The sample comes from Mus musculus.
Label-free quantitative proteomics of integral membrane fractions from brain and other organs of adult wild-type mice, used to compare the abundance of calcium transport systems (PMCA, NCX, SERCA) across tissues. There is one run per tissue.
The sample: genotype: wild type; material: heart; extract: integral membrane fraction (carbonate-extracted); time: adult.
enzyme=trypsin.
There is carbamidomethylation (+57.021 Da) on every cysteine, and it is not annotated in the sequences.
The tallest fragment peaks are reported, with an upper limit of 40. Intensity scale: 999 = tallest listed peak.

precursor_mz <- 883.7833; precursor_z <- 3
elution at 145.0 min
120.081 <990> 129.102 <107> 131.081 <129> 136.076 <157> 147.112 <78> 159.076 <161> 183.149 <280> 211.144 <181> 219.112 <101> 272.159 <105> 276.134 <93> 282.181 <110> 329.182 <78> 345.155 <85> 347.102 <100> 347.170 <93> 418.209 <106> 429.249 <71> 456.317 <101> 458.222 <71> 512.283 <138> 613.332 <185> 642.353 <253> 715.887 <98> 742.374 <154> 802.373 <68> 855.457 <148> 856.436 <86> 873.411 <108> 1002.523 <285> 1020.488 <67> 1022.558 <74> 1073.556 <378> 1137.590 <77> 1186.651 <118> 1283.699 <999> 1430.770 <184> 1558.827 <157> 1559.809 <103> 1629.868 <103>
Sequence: SALGECLAAFAGAFPIAFLETHLDK [very high]
Elemental formula: C122H185N29O35S
Precursor error: -1.1 ppm
Intensity explained: 89%
Cleavages seen: 18 of 24
Order not shown by the fragments: S1-A2, C6-A8, G12-A13, H22-D24
Assignments: 120.081 (imm. F) | 129.102 (y1-H2O) | 131.081 (a2) | 147.112 (y1) | 159.076 (b2) | 183.149 (internal-PI-CO) | 211.144 (internal-PI) | 219.112 (internal-AF) | 272.159 (b3) | 276.134 (internal-FAG) | 282.181 (internal-PIA) | 329.182 (b4) | 347.102 (internal-GEC) | 347.170 (internal-AFAG) | 429.249 (internal-AFPI) | 458.222 (b5) | 512.283 (y4) | 613.332 (y5) | 642.353 (y11 2+) | 715.887 (y12 2+) | 742.374 (y6) | 802.373 (b8) | 855.457 (y7) | 873.411 (b9) | 1002.523 (y8) | 1020.488 (b10) | 1073.556 (y9) | 1186.651 (y10) | 1283.699 (y11) | 1430.770 (y12) | 1558.827 (y14) | 1629.868 (y15)